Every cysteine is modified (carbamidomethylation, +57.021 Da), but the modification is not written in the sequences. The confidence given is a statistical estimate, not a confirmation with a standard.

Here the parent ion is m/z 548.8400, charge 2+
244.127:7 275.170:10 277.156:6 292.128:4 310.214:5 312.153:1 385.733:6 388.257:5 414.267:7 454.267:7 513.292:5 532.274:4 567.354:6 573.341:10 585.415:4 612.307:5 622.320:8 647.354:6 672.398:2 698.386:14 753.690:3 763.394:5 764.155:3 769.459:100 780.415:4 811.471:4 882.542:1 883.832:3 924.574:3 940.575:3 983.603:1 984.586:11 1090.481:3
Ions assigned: y7 = 769.459, y5 = 573.341, b3-H2O = 310.214, y6 = 672.398, y9 = 983.603, y8 = 882.542
Proposed sequence: LTIPVDAVIR (0.99)
Modifications: none
Molecular formula: C50H89N13O14
Precursor error: +0.2 ppm
Share of listed intensity explained: 45%
Backbone bonds with an ion: 5 of 9
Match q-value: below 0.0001
Observed mass: 1095.665 Da

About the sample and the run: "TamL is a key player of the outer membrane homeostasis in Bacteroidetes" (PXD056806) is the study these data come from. The origin of the sample is Flavobacterium johnsoniae. Cleavage enzyme: trypsin. Note that the instrument was timsTOF Pro.